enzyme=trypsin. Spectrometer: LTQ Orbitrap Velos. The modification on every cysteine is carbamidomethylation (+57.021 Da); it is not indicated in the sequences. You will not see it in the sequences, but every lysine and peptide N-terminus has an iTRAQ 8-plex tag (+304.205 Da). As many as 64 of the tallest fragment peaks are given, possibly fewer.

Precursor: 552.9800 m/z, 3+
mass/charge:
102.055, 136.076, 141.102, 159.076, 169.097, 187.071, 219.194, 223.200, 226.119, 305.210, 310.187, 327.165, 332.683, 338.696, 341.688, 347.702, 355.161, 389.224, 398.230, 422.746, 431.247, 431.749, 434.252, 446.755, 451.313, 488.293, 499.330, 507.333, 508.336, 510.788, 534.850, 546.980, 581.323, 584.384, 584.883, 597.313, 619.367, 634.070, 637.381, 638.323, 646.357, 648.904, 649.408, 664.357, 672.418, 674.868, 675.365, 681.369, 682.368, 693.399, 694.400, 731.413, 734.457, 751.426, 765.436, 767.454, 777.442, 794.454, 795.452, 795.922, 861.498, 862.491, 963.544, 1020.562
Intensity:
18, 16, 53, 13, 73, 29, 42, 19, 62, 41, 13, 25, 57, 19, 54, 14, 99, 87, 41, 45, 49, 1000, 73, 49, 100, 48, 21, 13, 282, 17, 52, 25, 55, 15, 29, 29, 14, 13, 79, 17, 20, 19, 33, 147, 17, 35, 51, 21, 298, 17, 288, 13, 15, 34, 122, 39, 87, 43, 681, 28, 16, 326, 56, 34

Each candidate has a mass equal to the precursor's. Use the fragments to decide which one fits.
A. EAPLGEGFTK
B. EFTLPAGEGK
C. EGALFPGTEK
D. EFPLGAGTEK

Answer: B, EFTLPAGEGK. Count of matched b and y ions: 2 for A, 15 for B, 2 for C and 3 for D.

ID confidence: very strong, 99%
Fragment annotation:
mz,ion
451.313,y1+
508.336,y2+
637.381,y3+
694.400,y4+
347.702,y4++
765.436,y5+
862.491,y6+
431.749,y6++
488.293,y7++
434.252,b1+
581.323,b2+
682.368,b3+
795.452,b4+
963.544,b6+
1020.562,b7+
619.367,y3-H2O+
310.187,y3-H2O++
338.696,y4-H2O++
422.746,y6-H2O++
664.357,b3-H2O+
777.442,b4-H2O+
767.454,a4+
546.980,parent-H2O+++
141.102,int(PA-CO)
159.076,int(GE-CO)
169.097,int(PA)
187.071,int(GE)
226.119,int(PAG)
355.161,int(PAGE)
102.055,E immonium
305.210,whole tag